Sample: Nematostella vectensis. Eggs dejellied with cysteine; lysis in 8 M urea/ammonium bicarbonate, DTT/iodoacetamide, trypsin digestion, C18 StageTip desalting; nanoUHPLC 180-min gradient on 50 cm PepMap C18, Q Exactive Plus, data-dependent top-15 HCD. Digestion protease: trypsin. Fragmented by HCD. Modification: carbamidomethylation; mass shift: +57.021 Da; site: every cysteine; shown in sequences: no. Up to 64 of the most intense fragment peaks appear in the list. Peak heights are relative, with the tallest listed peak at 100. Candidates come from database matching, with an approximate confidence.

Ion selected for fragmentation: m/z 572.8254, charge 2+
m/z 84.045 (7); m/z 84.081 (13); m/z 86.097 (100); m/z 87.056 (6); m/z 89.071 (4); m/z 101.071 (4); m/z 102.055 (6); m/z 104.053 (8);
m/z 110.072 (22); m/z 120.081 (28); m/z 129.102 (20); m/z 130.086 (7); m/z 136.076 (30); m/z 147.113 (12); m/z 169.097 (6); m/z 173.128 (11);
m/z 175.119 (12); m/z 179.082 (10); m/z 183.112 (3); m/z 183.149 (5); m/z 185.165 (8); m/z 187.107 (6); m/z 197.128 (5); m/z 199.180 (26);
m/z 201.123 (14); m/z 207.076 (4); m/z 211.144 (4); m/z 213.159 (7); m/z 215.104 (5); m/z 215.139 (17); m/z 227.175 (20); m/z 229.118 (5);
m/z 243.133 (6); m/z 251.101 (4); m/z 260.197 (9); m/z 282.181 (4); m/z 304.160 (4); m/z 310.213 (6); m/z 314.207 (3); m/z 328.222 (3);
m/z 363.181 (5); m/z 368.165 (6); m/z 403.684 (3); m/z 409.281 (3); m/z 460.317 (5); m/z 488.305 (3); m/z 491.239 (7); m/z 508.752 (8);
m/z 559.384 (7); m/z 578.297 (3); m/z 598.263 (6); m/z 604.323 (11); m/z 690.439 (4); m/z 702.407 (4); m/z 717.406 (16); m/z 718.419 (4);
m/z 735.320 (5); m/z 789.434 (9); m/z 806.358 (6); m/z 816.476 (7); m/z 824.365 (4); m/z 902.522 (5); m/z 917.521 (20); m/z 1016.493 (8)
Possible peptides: {"EILSDVVELK": "confident"}
PTMs: none
Calculated monoisotopic mass: 1143.6387 Da
Intensity explained: 35%
Cleavages seen: 6 of 9
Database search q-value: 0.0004
Order taken from the database: E1-I2, D5-V6, V7-E8
Fragment matches:
m/z 84.045 (7) "immonium E-H2O"; m/z 84.081 (13) "immonium K-NH3"; m/z 86.097 (100) "immonium L/I"; m/z 87.056 (6) "?"; m/z 89.071 (4) "?"; m/z 101.071 (4) "?"; m/z 102.055 (6) "a1"; m/z 104.053 (8) "?";
m/z 110.072 (22) "?"; m/z 120.081 (28) "?"; m/z 129.102 (20) "y1-H2O"; m/z 130.086 (7) "y1-NH3"; m/z 136.076 (30) "?"; m/z 147.113 (12) "y1"; m/z 169.097 (6) "?"; m/z 173.128 (11) "?";
m/z 175.119 (12) "?"; m/z 179.082 (10) "?"; m/z 183.112 (3) "?"; m/z 183.149 (5) "?"; m/z 185.165 (8) "?"; m/z 187.107 (6) "?"; m/z 197.128 (5) "?"; m/z 199.180 (26) "?";
m/z 201.123 (14) "?"; m/z 207.076 (4) "?"; m/z 211.144 (4) "?"; m/z 213.159 (7) "?"; m/z 215.104 (5) "?"; m/z 215.139 (17) "a2"; m/z 227.175 (20) "?"; m/z 229.118 (5) "?";
m/z 243.133 (6) "b2"; m/z 251.101 (4) "?"; m/z 260.197 (9) "y2"; m/z 282.181 (4) "?"; m/z 304.160 (4) "?"; m/z 310.213 (6) "?"; m/z 314.207 (3) "internal ILS"; m/z 328.222 (3) "a3";
m/z 363.181 (5) "?"; m/z 368.165 (6) "?"; m/z 403.684 (3) "?"; m/z 409.281 (3) "?"; m/z 460.317 (5) "?"; m/z 488.305 (3) "y4"; m/z 491.239 (7) "?"; m/z 508.752 (8) "?";
m/z 559.384 (7) "?"; m/z 578.297 (3) "?"; m/z 598.263 (6) "?"; m/z 604.323 (11) "?"; m/z 690.439 (4) "?"; m/z 702.407 (4) "y6"; m/z 717.406 (16) "?"; m/z 718.419 (4) "?";
m/z 735.320 (5) "?"; m/z 789.434 (9) "y7"; m/z 806.358 (6) "?"; m/z 816.476 (7) "?"; m/z 824.365 (4) "?"; m/z 902.522 (5) "y8"; m/z 917.521 (20) "?"; m/z 1016.493 (8) "?"
Looks chimeric with: ILTVIIQGMR/2 at m/z 572.35, with 175.119 -> y1, 227.175 -> b2, 363.181 -> y3, 491.239 -> y4, 604.323 -> y5, 717.406 -> y6, 816.476 -> y7, 917.521 -> y8